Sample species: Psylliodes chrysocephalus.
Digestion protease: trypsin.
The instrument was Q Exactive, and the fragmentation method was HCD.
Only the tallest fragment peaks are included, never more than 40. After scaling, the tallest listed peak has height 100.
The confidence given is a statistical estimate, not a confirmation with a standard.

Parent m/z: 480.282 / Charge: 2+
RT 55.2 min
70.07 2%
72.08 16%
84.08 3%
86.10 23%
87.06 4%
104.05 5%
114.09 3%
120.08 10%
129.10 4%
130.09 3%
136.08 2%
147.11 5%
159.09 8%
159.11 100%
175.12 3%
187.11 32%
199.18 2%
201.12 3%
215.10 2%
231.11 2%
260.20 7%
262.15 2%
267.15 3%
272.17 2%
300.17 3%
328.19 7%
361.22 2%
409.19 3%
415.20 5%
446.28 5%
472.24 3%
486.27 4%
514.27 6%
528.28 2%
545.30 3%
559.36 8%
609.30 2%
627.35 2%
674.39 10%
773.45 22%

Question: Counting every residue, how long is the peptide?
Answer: 8 residues in total.

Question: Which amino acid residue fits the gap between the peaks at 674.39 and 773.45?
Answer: The observed gap, 99.06, agrees with the residue mass of valine (V), 99.07.

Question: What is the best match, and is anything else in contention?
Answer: SVVDLWIK, probability 0.99

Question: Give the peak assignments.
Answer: 72.08 (imm V), 84.08 (imm K-NH3), 86.10 (imm L/I), 129.10 (y1-H2O+), 130.09 (y1-NH3+), 147.11 (y1+), 159.09 (imm W), 159.11 (a2+), 187.11 (b2+), 215.10 (VD internal), 260.20 (y2+), 272.17 (LW-CO internal), 300.17 (LW internal), 328.19 (VDL internal), 415.20 (DLW internal), 446.28 (y3+), 514.27 (VDLW internal), 528.28 (DLWI internal), 559.36 (y4+), 674.39 (y5+), 773.45 (y6+)

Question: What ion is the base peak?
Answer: Ion a2+ is the peak at m/z 159.11: the first 2 residues (SV), charge 1+, minus CO.

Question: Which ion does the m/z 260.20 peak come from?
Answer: mz=260.20; ion=y2+; description=the last 2 residues (IK), charge 1+

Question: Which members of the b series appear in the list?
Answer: b2.